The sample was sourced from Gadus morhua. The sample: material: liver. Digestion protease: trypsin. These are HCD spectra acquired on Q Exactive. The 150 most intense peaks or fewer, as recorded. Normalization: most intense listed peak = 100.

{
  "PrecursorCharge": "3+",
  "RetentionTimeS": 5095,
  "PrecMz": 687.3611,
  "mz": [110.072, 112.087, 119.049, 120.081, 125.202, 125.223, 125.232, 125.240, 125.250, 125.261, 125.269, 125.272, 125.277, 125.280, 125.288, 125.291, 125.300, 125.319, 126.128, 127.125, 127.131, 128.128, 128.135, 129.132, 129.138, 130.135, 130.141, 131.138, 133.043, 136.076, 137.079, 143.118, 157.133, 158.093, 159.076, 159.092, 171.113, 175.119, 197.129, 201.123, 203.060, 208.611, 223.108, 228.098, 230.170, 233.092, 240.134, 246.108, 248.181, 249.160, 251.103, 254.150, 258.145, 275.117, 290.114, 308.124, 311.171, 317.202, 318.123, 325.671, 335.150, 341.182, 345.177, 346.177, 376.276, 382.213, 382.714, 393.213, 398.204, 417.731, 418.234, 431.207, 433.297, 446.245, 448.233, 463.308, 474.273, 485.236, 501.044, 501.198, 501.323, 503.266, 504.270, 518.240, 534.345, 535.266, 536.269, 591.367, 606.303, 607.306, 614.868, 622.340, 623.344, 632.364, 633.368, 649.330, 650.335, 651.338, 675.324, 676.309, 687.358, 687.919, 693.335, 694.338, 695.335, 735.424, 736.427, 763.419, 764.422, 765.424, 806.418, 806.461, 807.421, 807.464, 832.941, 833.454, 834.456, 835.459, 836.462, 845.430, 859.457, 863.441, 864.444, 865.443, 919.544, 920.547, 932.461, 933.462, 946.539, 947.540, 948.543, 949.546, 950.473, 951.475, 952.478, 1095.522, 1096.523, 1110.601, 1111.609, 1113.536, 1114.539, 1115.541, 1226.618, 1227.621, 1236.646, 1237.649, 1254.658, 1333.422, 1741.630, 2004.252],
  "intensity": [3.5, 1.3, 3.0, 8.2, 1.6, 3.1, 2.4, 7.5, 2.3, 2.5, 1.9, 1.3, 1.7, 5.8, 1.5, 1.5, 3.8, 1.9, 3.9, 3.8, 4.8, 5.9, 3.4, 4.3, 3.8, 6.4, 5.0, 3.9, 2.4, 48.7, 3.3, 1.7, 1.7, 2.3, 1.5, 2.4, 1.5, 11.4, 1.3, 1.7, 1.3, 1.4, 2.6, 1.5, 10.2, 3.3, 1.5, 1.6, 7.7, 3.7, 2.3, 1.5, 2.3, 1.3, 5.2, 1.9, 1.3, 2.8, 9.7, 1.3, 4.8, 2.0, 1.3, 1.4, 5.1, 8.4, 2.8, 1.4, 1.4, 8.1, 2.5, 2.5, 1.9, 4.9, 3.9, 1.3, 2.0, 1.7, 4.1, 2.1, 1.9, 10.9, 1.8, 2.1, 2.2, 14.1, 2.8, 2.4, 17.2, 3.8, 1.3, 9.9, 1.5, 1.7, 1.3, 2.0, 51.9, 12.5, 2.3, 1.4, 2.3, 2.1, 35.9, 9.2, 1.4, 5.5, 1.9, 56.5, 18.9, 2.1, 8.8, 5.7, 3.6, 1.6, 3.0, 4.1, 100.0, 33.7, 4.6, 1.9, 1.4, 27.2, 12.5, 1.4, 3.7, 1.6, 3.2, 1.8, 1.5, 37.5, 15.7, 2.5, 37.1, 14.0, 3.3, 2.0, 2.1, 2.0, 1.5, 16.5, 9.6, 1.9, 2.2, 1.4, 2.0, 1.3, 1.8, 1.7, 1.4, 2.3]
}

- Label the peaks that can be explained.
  [(112.087, "Imm-R-NH3"), (120.081, "Imm-F"), (126.128, "tag reporter"), (127.125, "tag reporter"), (127.131, "tag reporter"), (128.128, "tag reporter"), (128.135, "tag reporter"), (129.132, "tag reporter"), (129.138, "tag reporter"), (130.135, "tag reporter"), (130.141, "tag reporter"), (131.138, "tag reporter"), (133.043, "Imm-C(cam)"), (136.076, "Imm-Y"), (137.079, "Imm-Y iso1"), (143.118, "internal GL-CO"), (158.093, "y1-NH3"), (159.076, "internal SA"), (171.113, "internal GL"), (175.119, "y1"), (201.123, "internal LS"), (223.108, "internal YS-CO"), (228.098, "internal SAS-H2O"), (230.170, "intact tag"), (233.092, "internal YS-H2O"), (240.134, "internal SGL-H2O"), (246.108, "internal SAS"), (251.103, "internal YS"), (258.145, "internal SGL"), (290.114, "internal YSG-H2O"), (308.124, "internal YSG"), (317.202, "b1"), (318.123, "y2-NH3"), (335.150, "y2"), (345.177, "internal SGLS"), (431.207, "y3-NH3"), (446.245, "b2"), (448.233, "y3"), (503.266, "b3"), (504.270, "b3 iso1"), (518.240, "y4-NH3"), (535.266, "y4"), (536.269, "y4 iso1"), (606.303, "y5"), (607.306, "y5 iso1"), (622.340, "a4"), (623.344, "a4 iso1"), (649.330, "y12++"), (650.335, "b4"), (651.338, "b4 iso1"), (675.324, "y6-H2O"), (676.309, "y6-NH3"), (687.358, "precursor+++"), (693.335, "y6"), (694.338, "y6 iso1"), (695.335, "y6 iso2"), (735.424, "a5"), (736.427, "a5 iso1"), (763.419, "b5"), (764.422, "b5 iso1"), (765.424, "b5 iso2"), (806.418, "y7"), (806.461, "a6"), (807.421, "y7 iso1"), (807.464, "a6 iso1"), (834.456, "b6"), (835.459, "b6 iso1"), (836.462, "b6 iso2"), (845.430, "y8-H2O"), (863.441, "y8"), (864.444, "y8 iso1"), (865.443, "y8 iso2"), (919.544, "a7"), (920.547, "a7 iso1"), (932.461, "y9-H2O"), (933.462, "y9-H2O iso1"), (947.540, "b7"), (948.543, "b7 iso1"), (949.546, "b7 iso2"), (950.473, "y9"), (951.475, "y9 iso1"), (952.478, "y9 iso2"), (1095.522, "y10-H2O"), (1096.523, "y10-H2O iso1"), (1110.601, "b8"), (1111.609, "b8 iso1"), (1113.536, "y10"), (1114.539, "y10 iso1"), (1115.541, "y10 iso2"), (1226.618, "y11"), (1227.621, "y11 iso1"), (1236.646, "b10-H2O"), (1237.649, "b10-H2O iso1"), (1254.658, "b10")]

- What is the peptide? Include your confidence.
    [+229.1629]-SEGFLALYSGLSASLC[+57.0215]R | 0.99